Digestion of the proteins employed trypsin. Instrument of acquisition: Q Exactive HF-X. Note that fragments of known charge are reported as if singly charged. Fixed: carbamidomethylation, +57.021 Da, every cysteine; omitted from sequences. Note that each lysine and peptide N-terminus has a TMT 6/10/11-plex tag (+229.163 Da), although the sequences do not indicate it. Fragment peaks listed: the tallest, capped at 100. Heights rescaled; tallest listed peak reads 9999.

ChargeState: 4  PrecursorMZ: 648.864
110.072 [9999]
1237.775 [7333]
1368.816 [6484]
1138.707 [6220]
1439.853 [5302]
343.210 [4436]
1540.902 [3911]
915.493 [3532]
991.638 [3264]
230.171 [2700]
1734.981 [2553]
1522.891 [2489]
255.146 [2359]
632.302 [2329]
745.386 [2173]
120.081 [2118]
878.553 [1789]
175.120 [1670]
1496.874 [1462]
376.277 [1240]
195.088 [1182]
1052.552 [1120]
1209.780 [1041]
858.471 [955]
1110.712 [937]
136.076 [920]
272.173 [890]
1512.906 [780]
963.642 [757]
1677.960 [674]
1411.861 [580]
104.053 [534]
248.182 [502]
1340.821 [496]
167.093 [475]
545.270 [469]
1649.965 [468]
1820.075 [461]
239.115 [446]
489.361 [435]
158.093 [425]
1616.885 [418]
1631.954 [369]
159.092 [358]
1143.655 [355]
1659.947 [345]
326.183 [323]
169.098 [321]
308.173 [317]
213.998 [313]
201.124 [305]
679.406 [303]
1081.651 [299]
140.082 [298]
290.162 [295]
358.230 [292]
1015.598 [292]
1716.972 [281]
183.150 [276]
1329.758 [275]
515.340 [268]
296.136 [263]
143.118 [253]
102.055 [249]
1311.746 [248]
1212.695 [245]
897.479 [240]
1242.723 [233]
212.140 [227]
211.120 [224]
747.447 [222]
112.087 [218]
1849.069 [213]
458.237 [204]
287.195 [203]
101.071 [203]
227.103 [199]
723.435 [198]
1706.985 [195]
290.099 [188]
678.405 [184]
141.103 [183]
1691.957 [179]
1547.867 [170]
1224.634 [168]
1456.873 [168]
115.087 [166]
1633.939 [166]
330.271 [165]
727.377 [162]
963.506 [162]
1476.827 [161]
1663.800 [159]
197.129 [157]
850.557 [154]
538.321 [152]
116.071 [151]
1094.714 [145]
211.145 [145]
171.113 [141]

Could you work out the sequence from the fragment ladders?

For precursor m/z 648.864 and charge 4+: neutral mass 2591.427 Da.

Beginning at water plus a proton (19.018), read the y ions from the C-terminus:
y1 175.120: +156.102 = R
y2 272.173: +97.053 = P
y3 343.210: +71.037 = A
y4 458.237: +115.027 = D
y5 545.270: +87.033 = S
y6 632.302: +87.032 = S
y7 745.386: +113.084 = L/I
y8 858.471: +113.085 = L/I
y9 915.493: +57.022 = G
y10 1052.552: +137.059 = H
y12 1224.634: +172.082 = a gap that may be A + T (this step gives no order)
Beyond the last y ion, up to the whole peptide (MH+): 1367.80 = unidentified residues

b series read N-terminus first; origin at a proton (1.007):
b1 287.195: +286.188 = G with the terminal +229.16
b2 358.230: +71.035 = A
b4 878.553: +520.323 = a gap that may be K(+229.16) + Y (this step gives no order)
b5 991.638: +113.085 = L/I
b6 1138.707: +147.069 = F
b7 1237.775: +99.068 = V
b8 1368.816: +131.041 = M
b9 1439.853: +71.037 = A
b10 1540.902: +101.049 = T
b11 1677.960: +137.058 = H
b12 1734.981: +57.021 = G

Sequence with mass gaps: GA{520.323}LFVMATHGLLSSDAPR. Mass does not tell L from I, so L stands for either.

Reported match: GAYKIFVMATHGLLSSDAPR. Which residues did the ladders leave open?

The gap of 520.323 is YK(tmt), calculated 520.321.
The peptide's calculated mass is 2591.430 Da.

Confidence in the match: secure
Ion assignments: y1 +R at 175.120 | y2 +P at 272.173 | y3 +A at 343.210 | y4 +D at 458.237 | y5 +S at 545.270 | y6 +S at 632.302 | y7 +L at 745.386 | y8 +L at 858.471 | y9 +G at 915.493 | y10 +H at 1052.552 | y12 +AT at 1224.634 | b1 +G at 287.195 | b2 +A at 358.230 | b4 +YK at 878.553 | b5 +I at 991.638 | b6 +F at 1138.707 | b7 +V at 1237.775 | b8 +M at 1368.816 | b9 +A at 1439.853 | b10 +T at 1540.902 | b11 +H at 1677.960 | b12 +G at 1734.981 | y1-NH3 at 158.093 | y2-NH3 at 255.146 | y3-NH3 at 326.183 | y7-H2O at 727.377 | y9-H2O at 897.479 | b10-H2O at 1522.891 | b11-H2O at 1659.947 | b12-H2O at 1716.972 | b15-H2O^2 at 1015.598 | a4 at 850.557 | a5 at 963.642 | a6 at 1110.712 | a7 at 1209.780 | a8 at 1340.821 | a9 at 1411.861 | a10 at 1512.906 | a11 at 1649.965 | a12 at 1706.985 | internal-AP-CO at 141.103 | internal-GL-CO at 143.118 | internal-HG-CO at 167.093 | internal-AP at 169.098 | internal-GL at 171.113 | internal-HG at 195.088 | internal-LS at 201.124 | internal-TH-CO at 211.120 | internal-TH at 239.115 | internal-SSD at 290.099 | internal-THG at 296.136 | internal-HGL at 308.173 | imm. M at 104.053 | imm. H at 110.072 | imm. R-NH3 at 112.087 | imm. F at 120.081 | imm. Y at 136.076 | whole tag at 230.171